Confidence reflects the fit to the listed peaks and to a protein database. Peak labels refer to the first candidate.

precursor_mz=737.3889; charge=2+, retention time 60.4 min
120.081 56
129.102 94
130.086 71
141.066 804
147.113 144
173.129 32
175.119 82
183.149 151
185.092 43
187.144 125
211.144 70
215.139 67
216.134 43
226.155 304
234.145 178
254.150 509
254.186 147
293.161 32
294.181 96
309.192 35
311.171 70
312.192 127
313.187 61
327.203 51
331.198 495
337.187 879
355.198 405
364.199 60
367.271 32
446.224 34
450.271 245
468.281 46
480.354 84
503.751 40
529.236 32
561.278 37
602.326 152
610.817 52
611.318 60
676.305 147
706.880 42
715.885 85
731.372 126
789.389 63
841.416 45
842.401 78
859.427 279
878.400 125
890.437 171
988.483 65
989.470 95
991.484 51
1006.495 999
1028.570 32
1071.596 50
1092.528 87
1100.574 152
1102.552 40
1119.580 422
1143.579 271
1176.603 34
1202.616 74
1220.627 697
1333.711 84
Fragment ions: Imm-F at 120.08, y1-H2O at 129.10, y1-NH3 at 130.09, b1 at 141.07, y1 at 147.11, PS internal at 185.09, IT-CO internal at 187.14, IT internal at 215.14, y2-H2O at 216.13, a2 at 226.16, y2 at 234.15, b2 at 254.15, y3-H2O at 313.19, a3 at 327.20, y3 at 331.20, b3-H2O at 337.19, b3 at 355.20, y4 at 446.22, b4-H2O at 450.27, b4 at 468.28, y8++ at 503.75, QERD internal at 529.24, FQER internal at 561.28, y5 at 602.33, y10++ at 610.82, y10++ isotope at 611.32, y6 at 731.37, y7-H2O at 841.42, y7-NH3 at 842.40, y7 at 859.43, y8-H2O at 988.48, y8-NH3 at 989.47, y8 at 1006.50, y9-NH3 at 1102.55, y9 at 1119.58, b9 at 1143.58, y10-H2O at 1202.62, y10 at 1220.63, y11 at 1333.71
Peptide: (+43.01)-PITIFQERDPSK, very strong
Molecular formula: C65H104N18O21; Intensity explained: 80%; Backbone bonds with an ion: 11 of 11; From protein: Glyceraldehyde-3-phosphate dehydrogenase (GAPDH, P04406); Organism: Homo sapiens; Observed mass: 1472.763 Da; Residues whose order the peaks leave open: none

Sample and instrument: The sample is from Homo sapiens. The data were collected using HCD fragmentation.